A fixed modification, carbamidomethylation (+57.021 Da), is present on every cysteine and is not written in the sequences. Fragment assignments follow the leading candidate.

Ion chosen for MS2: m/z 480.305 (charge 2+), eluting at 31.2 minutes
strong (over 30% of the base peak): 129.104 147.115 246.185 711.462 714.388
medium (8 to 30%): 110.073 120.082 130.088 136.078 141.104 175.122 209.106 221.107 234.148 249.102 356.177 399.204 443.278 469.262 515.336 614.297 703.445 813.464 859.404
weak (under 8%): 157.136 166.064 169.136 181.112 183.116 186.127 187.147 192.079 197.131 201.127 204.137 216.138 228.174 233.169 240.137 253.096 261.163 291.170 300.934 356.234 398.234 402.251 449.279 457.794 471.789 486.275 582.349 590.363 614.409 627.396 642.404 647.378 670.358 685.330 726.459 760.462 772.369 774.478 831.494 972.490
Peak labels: 147.115 (y1); 246.185 (y2); 647.378 (y6); 760.462 (y7); 831.494 (y8); 129.104 (y1-H2O); 130.088 (y1-NH3); 228.174 (y2-H2O); 183.116 (b2-NH3); 398.234 (b8-H2O(2+)); 471.789 (prec-NH3(2+))
Interpretation: KALEKSGVK
Assignment confidence: very strong, 98%
Alternatives: none close
Modified residues: none | Chemical formula: C42H78N12O13 | Cleavages seen: 5 of 8 | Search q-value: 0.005 | Neutral mass: 958.595 Da | Order not fixed by the main ion series: E4-G7
Likely interfering peptide: AHFLISSASQHDK (3+, m/z 480.92): 209.106 (b2); 356.177 (b3); 399.204 (y3); 469.262 (b4); 582.349 (b5); 614.297 (y5); 685.330 (y6); 772.369 (y7)

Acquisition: Sample conditions: material: bacterial cells; medium: meat simulation medium; time: exponential growth phase. Enzymatic digestion was performed using trypsin. Spectra from Q Exactive HF-X, fragmentation method HCD.